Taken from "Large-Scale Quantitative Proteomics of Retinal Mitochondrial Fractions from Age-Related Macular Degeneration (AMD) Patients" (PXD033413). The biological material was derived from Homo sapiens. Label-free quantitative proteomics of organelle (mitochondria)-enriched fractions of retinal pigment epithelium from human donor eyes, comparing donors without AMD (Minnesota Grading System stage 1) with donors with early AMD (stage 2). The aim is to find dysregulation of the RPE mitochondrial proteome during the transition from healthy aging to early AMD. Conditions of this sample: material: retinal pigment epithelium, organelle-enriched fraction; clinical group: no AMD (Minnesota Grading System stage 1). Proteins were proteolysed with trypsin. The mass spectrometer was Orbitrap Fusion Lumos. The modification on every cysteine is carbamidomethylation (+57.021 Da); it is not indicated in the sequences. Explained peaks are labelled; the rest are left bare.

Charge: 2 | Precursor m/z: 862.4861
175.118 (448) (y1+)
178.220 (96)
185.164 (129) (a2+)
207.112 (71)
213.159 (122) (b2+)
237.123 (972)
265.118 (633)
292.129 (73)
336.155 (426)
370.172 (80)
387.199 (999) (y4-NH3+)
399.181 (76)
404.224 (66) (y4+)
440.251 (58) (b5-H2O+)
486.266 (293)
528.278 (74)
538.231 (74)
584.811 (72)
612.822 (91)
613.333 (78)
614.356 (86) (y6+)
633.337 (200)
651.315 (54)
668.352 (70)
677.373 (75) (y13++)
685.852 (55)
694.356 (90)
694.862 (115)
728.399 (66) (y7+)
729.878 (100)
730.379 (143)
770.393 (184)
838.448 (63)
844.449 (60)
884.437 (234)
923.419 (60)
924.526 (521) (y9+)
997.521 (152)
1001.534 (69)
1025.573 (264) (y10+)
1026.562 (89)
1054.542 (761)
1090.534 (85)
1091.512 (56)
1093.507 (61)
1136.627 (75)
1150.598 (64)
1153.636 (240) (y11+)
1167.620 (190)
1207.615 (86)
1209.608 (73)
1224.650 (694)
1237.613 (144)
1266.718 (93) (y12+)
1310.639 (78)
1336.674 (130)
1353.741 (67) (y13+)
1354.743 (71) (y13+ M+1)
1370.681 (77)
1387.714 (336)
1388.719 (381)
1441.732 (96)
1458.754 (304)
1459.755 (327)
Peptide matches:
  LVASSLQTPVNPITGAR [high, 99%]
Modified residues: none
Formula: C75H130N22O24
Calculated monoisotopic mass: 1722.9628 Da
From protein: Protein FAM161A (FAM161A, Q3B820)
Organism: Homo sapiens
Stretches of unproven order: L1-V2, A3-S4, P9-V10, P12-I13, T14-A16